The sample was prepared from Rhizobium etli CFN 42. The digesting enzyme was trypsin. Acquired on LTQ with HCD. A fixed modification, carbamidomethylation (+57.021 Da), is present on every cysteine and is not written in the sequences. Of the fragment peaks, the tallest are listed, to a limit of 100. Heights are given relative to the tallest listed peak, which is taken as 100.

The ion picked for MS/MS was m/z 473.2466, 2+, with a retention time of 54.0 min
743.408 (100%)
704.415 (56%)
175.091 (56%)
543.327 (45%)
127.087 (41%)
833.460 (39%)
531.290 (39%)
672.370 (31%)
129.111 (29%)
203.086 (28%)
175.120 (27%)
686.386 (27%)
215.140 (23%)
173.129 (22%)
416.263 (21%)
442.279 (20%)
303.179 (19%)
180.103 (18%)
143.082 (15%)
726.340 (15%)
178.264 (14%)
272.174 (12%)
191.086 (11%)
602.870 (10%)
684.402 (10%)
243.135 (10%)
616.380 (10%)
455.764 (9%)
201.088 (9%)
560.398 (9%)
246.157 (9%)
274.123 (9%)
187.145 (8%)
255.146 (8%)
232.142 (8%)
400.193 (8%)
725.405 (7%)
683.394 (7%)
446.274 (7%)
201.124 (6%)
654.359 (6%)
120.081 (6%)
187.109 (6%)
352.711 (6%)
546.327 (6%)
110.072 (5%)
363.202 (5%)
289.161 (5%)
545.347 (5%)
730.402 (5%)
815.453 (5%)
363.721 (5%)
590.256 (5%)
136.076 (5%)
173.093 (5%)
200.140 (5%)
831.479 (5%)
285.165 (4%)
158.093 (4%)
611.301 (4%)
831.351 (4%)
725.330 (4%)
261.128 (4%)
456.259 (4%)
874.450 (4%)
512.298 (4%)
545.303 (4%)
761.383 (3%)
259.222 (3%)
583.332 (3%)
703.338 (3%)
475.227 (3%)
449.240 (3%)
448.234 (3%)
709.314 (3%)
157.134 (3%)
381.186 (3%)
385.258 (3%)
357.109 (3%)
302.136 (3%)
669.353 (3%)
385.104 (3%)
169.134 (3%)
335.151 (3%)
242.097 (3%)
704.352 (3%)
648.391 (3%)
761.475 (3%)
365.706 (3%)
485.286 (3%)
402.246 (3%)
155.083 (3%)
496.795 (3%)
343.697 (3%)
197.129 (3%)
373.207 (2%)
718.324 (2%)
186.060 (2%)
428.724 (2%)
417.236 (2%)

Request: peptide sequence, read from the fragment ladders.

Taking the precursor at m/z 473.2466 with its charge of 2+, we get a neutral mass of 944.479 Da.

Reading the y ions from the C-terminus, with water plus a proton (19.018) as the start:
y1 175.120: +156.102 = R
y2 272.174: +97.054 = P
y3 385.258: +113.084 = L/I
y4 442.279: +57.021 = G
y5 543.327: +101.048 = T
y6 672.370: +129.043 = E
y7 743.408: +71.038 = A
y8 874.450: +131.042 = M
Between the last y ion and the whole peptide (MH+): 71.04 = A

The b ladder begins at 1.007 (a proton) and is read from the N-terminus:
b2 203.086: +202.079 = possibly A + M, or D + S, or T + T
b3 274.123: +71.037 = A

The match is the peptide AMAETGLPR. Its calculated mass is 944.475 Da. Note that the steps do not separate L from I.

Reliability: 0.99
Peak assignments: 158.09: y1-NH3; 175.09: a2; 175.12: y1; 203.09: b2; 255.15: y2-NH3; 272.17: y2; 274.12: b3; 302.14: int(AET); 363.20: y7-H2O++; 385.26: y3; 428.72: y8-H2O++; 442.28: y4; 543.33: y5; 654.36: y6-H2O; 672.37: y6; 743.41: y7; 874.45: y8